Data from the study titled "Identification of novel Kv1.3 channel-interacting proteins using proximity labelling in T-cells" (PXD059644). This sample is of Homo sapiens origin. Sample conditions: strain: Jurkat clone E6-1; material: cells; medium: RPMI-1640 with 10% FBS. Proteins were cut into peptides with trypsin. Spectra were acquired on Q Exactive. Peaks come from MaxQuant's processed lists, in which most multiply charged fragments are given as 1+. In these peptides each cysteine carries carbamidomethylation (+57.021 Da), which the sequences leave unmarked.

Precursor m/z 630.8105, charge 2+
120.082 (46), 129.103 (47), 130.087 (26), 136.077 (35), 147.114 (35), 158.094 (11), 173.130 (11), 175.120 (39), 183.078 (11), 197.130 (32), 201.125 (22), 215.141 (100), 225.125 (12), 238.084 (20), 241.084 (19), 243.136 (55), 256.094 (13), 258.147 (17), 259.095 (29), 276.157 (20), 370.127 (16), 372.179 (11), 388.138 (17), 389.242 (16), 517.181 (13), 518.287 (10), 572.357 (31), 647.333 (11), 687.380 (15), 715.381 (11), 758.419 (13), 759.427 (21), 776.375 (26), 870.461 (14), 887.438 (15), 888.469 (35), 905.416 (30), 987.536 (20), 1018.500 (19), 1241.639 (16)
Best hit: ELLEEEEIEK - 0.90
Elemental formula: C54H89N11O23; Calculated monoisotopic mass: 1259.6133 Da; Error: -5.4 ppm; Matched intensity: 50%; Cleavages seen: 8 of 9; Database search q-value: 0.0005; Source protein: Bridging integrator 2 (BIN2, Q9UBW5); Organism: Homo sapiens; Precursor neutral mass: 1259.606 Da
Peaks accounted for: 147.114 = y1, 276.157 = y2, 389.242 = y3, 518.287 = y4, 647.333 = y5, 776.375 = y6, 905.416 = y7, 1018.500 = y8, 243.136 = b2, 129.103 = y1-H2O, 130.087 = y1-NH3, 258.147 = y2-H2O, 225.125 = b2-H2O, 215.141 = a2, 370.127 = internal EEE-H2O, 372.179 = internal LEE, 388.138 = internal EEE, 517.181 = internal EEEE